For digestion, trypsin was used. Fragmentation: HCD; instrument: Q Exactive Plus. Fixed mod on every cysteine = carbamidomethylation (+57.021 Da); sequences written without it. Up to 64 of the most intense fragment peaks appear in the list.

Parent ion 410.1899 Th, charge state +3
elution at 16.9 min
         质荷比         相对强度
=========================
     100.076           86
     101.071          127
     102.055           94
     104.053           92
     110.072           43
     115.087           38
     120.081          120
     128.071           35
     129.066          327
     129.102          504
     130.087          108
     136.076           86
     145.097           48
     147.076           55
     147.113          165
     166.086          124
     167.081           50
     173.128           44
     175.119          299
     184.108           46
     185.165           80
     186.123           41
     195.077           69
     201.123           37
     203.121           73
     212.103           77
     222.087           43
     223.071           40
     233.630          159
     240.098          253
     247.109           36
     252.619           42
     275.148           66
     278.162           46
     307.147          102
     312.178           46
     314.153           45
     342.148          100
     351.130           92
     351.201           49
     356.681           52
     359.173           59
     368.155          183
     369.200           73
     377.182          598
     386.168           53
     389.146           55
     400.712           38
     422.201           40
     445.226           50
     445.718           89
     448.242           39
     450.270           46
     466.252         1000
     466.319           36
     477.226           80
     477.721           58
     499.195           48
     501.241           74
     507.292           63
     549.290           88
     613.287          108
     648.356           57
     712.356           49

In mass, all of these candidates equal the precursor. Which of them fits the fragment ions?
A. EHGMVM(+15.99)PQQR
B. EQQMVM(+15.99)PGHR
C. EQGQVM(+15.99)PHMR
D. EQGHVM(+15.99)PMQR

B, sequence EQQMVM(+15.99)PGHR. Matched b and y ions stand at 1 for A, 11 for B, 1 for C and 1 for D.

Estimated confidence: secure, 99%
Assigned peaks: 101.071 (imm. Q), 102.055 (a(1)), 104.053 (imm. M), 110.072 (imm. H), 175.119 (y(1)), 233.630 (y(4)^2), 240.098 (b(2)-H2O), 275.148 (y(5)-CH4SO^2), 307.147 (y(5)^2), 312.178 (y(2)), 356.681 (y(6)^2), 359.173 (internal-QMV), 368.155 (b(3)-H2O), 369.200 (y(3)), 386.168 (b(3)), 422.201 (y(7)^2), 448.242 (y(4)-H2O), 466.252 (y(4)), 477.721 (y(8)-NH3^2), 499.195 (b(4)-H2O), 549.290 (y(5)-CH4SO), 613.287 (y(5)), 648.356 (y(6)-CH4SO), 712.356 (y(6))